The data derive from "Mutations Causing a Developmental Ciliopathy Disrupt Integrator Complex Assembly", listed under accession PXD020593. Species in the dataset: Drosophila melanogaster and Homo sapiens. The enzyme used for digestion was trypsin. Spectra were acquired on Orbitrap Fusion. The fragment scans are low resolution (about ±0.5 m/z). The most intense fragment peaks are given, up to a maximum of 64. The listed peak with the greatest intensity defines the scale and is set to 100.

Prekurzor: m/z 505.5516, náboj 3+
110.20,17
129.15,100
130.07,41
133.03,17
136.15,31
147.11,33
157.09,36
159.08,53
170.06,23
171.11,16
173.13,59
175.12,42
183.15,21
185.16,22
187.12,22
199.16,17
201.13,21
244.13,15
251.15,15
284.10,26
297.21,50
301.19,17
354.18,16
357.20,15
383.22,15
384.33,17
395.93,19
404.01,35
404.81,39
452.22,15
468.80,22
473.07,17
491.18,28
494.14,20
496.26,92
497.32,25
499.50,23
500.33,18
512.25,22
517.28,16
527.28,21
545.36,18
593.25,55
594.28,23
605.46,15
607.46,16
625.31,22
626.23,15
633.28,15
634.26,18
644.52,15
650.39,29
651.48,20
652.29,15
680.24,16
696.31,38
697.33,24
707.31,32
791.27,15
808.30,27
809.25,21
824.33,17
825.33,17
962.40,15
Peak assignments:
* 175.12 = y1
* 496.26 = y4
* 593.25 = y5
* 297.21 = y5++
* 650.39 = y6
* 707.31 = y7
* 354.18 = y7++
* 468.80 = y9++
* 301.19 = b2
* 808.30 = b6
* 404.81 = b6++
* 157.09 = y1-H2O
* 633.28 = y6-NH3
* 284.10 = b2-NH3
* 110.20 = Imm-H
* 136.15 = Imm-Y
* 159.08 = Imm-W
* 497.32 = y4 isotope
* 594.28 = y5 isotope
Candidate: WNYDNDGGPPSHR (prob. 0.99)
Theoretical neutral mass: 1513.6335 Da
Mass error: -0.3 ppm
Intensity explained: 39%
Backbone bonds with an ion: 7 of 12
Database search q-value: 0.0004
Taxon: Drosophila melanogaster